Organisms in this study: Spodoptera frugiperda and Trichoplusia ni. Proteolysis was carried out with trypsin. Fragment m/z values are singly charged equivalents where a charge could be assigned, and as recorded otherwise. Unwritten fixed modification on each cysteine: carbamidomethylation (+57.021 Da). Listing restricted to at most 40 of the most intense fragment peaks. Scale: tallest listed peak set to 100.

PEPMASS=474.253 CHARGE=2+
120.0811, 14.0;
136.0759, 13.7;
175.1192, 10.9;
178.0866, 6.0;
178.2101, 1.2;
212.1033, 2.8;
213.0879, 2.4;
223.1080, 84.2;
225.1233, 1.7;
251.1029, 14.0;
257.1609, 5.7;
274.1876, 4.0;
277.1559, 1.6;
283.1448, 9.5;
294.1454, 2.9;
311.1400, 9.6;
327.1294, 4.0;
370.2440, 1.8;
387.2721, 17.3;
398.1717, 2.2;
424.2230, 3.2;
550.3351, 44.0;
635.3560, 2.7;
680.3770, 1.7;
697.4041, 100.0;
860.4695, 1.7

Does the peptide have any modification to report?
Modifications to report: none.

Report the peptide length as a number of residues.
The peptide is 7 residues long.

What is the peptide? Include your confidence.
  SYFYIVR - 99%

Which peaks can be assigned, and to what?
immonium F	120.0811
immonium Y	136.0759
y1	175.1192
a2	223.1080
b2	251.1029
y2-NH3	257.1609
y2	274.1876
internal YI	277.1559
internal YF-CO	283.1448
internal YF	311.1400
y3-NH3	370.2440
y3	387.2721
b3	398.1717
internal FYI	424.2230
y4	550.3351
y5-NH3	680.3770
y5	697.4041
y6	860.4695